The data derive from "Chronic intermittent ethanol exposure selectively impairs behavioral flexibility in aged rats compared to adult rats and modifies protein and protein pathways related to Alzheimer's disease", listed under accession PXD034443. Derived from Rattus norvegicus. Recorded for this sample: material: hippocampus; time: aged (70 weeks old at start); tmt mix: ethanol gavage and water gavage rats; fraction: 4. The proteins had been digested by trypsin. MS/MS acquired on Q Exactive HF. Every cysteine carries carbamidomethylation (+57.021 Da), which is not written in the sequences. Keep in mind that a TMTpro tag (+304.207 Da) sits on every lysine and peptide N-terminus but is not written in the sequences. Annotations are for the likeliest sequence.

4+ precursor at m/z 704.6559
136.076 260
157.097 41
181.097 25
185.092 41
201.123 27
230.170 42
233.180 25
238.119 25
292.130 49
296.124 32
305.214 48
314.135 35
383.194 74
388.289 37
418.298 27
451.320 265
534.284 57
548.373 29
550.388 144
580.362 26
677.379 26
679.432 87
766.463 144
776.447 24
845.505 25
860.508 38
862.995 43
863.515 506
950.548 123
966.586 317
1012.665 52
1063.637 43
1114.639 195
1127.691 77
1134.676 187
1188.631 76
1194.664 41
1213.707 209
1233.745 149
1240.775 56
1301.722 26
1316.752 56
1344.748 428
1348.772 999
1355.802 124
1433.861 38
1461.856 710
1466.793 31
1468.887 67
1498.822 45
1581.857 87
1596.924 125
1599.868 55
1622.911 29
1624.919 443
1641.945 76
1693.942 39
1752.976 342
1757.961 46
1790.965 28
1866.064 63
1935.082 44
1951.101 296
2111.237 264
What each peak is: 451.320 = y1, 550.388 = y2, 679.432 = y3, 766.463 = y4, 863.515 = y5, 950.548 = y6, 534.284 = b3, 966.586 = b4, 1063.637 = b5, 1134.676 = b6, 1233.745 = b7, 1348.772 = b8, 1461.856 = b9, 1624.919 = b10, 1752.976 = b11, 1866.064 = b12, 845.505 = y5-18, 1935.082 = b13-18, 1433.861 = a9, 1596.924 = a10, 157.097 = internal-SP-28, 185.092 = internal-SP, 201.123 = internal-LS, 292.130 = internal-YQ, 296.124 = internal-PSE-18, 314.135 = internal-PSE, 383.194 = internal-PAVD, 136.076 = immonium Y, 305.214 = tag ion
Leading candidate: GGDKPAVDLYQLSPSEVK
Match probability: 99%
Molecular formula: C108[13C]21H210N24[15N]6O38; Intensity explained: 66%; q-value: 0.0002; Protein's organism: Rattus norvegicus; Precursor neutral mass: 2814.594 Da